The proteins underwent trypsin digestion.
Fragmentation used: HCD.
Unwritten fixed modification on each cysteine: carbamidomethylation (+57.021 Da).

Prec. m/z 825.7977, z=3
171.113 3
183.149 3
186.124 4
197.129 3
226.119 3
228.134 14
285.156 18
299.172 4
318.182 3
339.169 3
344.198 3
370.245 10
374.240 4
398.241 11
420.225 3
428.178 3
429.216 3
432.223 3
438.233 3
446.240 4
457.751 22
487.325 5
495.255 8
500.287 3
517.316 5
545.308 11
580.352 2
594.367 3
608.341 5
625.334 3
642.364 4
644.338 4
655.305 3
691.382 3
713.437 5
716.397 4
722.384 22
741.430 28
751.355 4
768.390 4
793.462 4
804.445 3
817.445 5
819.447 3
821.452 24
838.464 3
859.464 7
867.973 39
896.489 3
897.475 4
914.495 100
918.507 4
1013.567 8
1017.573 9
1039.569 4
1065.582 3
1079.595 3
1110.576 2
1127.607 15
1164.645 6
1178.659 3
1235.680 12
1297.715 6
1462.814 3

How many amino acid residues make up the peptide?
24 residues.

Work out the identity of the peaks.
374.240 [y3] | 487.325 [y4] | 716.397 [y6] | 817.445 [y7] | 914.495 [y8] | 457.751 [y8(2+)] | 1013.567 [y9] | 1127.607 [y10] | 1297.715 [y12] | 819.447 [y16(2+)] | 867.973 [y17(2+)] | 1039.569 [y20(2+)] | 228.134 [b2] | 285.156 [b3] | 398.241 [b4] | 545.308 [b5] | 642.364 [b6] | 741.430 [b7] | 1079.595 [b11] | 1178.659 [b12] | 1235.680 [b13] | 1462.814 [b15] | 896.489 [y8-H2O] | 897.475 [y8-NH3] | 1110.576 [y10-NH3] | 859.464 [y17-NH3(2+)] | 625.334 [b6-NH3] | 821.452 [b8-NH3] | 918.507 [b9-NH3] | 370.245 [a4] | 517.316 [a5] | 713.437 [a7] | 171.113 [int. GI] | 197.129 [int. PV] | 299.172 [int. QGI] | 318.182 [int. GIF] | 339.169 [int. PPGS] | 344.198 [int. FPV] | 428.178 [int. PTND] | 438.233 [int. PPGSV] | 446.240 [int. QGIF] | 495.255 [int. PPGSVG] | 655.305 [int. PTNDLN]

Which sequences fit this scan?
VQGIFPVPPGSVGINVPTNDLNLK, probability 0.90

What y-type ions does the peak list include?
y3, y4, y6, y7, y8, y9, y10, y12, y16, y17 and y20.

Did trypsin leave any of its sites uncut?
Missed cleavages: none.

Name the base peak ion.
m/z 914.495 = y8; the last 8 residues (PTNDLNLK), charge 1+.